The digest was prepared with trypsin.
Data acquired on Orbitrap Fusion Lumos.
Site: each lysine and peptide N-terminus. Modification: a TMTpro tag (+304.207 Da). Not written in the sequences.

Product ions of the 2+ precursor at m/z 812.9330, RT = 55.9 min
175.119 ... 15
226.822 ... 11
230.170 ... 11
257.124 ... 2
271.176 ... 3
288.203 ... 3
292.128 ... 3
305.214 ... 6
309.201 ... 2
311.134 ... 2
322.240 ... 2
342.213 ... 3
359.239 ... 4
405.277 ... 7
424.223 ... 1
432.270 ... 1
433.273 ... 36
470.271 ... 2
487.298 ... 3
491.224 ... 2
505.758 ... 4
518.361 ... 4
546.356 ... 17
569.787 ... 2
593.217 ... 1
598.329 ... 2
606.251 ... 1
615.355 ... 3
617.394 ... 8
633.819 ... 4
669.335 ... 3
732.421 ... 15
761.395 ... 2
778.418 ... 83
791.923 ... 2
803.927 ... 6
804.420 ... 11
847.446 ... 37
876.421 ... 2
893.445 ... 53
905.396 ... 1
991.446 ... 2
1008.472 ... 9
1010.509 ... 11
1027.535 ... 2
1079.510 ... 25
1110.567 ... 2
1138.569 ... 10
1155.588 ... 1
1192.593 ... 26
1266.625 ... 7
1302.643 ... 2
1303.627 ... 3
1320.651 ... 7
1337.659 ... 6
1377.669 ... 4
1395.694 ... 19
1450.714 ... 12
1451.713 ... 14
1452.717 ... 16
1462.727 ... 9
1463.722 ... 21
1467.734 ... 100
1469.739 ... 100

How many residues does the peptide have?
Residues: 11.

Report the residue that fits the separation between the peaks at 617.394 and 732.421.
Observed difference: 115.027. Matching residue: aspartate (D). Residue mass: 115.027.

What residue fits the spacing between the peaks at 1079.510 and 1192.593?
Gap of 113.083 observed, consistent with residue mass 113.084 for leucine or isoleucine (L/I).

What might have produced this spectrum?
QIADDYQQALR, probability 99%

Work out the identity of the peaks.
175.119 -> y1, 257.124 -> int QQ, 271.176 -> y2-NH3, 288.203 -> y2, 292.128 -> int YQ, 305.214 -> cleaved tag, 342.213 -> y3-NH3, 359.239 -> y3, 405.277 -> a1, 433.273 -> b1, 470.271 -> y4-NH3, 487.298 -> y4, 491.224 -> int YQQA, 518.361 -> a2, 546.356 -> b2, 598.329 -> y5-NH3, 615.355 -> y5, 617.394 -> b3, 732.421 -> b4, 761.395 -> y6-NH3, 778.418 -> y6, 803.927 -> precursor-H2O 2+, 804.420 -> precursor-NH3 2+, 847.446 -> b5, 876.421 -> y7-NH3, 893.445 -> y7, 991.446 -> y8-NH3, 1008.472 -> y8, 1010.509 -> b6, 1079.510 -> y9, 1110.567 -> a7, 1138.569 -> b7, 1192.593 -> y10, 1266.625 -> b8, 1337.659 -> b9

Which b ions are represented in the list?
b1, b2, b3, b4, b5, b6, b7, b8 and b9.